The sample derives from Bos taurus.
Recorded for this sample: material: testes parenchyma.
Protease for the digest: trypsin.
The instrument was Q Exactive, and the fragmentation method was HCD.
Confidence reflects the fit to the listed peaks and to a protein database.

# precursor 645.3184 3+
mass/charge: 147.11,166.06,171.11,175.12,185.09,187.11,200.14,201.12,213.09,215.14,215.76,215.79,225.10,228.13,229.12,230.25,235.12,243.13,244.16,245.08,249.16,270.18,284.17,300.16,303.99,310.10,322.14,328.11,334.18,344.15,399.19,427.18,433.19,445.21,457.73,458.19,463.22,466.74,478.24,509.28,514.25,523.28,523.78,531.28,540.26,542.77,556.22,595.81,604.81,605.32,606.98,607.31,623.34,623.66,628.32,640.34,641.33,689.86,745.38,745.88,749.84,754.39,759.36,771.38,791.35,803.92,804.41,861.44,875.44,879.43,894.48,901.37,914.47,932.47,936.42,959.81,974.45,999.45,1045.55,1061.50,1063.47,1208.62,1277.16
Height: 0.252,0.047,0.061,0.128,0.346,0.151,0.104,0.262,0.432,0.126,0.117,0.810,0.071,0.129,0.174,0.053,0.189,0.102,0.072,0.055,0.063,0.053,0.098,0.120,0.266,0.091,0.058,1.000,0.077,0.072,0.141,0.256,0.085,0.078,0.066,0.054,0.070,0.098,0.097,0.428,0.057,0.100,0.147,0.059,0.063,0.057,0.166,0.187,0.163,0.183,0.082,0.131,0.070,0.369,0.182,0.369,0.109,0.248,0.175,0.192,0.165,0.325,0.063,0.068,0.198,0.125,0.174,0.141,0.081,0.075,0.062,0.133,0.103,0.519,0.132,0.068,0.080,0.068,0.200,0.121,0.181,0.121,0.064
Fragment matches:
147.11,y1 +K
284.17,y2 +H
509.28,y4 +PQ
875.44,y7 +TQH
932.47,y8 +G
466.74,y8 2+
1045.55,y9 +I
523.28,y9 2+
1208.62,y10 +Y
604.81,y10 2+
640.34,y11 2+ +A
689.86,y12 2+ +V
754.39,y13 2+ +E
803.92,y14 2+ +V
861.44,y15 2+ +D
606.98,y16 3+ +P
213.09,b2 +DP
328.11,b3 +D
427.18,b4 +V
556.22,b5 +E
914.47,y8-H2O
457.73,y8-H2O 2+
595.81,y10-H2O 2+
745.38,y13-H2O 2+
745.88,y13-NH3 2+
310.10,b3-H2O
185.09,a2
399.19,a4
171.11,internal VA
201.12,internal VE-CO
229.12,internal VE
235.12,internal HP
300.16,internal EVA
334.18,internal VAY
463.22,internal EVAY
605.32,y10 2+ isotope
607.31,y16 3+ isotope
Ranking:
  DPDVEVAYIGTQHPQHK: 99%
PTMs: none; Chemical formula: C85H128N24O28; Error: +0.2 ppm; Bonds covered: 13 of 16; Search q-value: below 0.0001; Residues whose order the peaks leave open: T11-H13, P14-Q15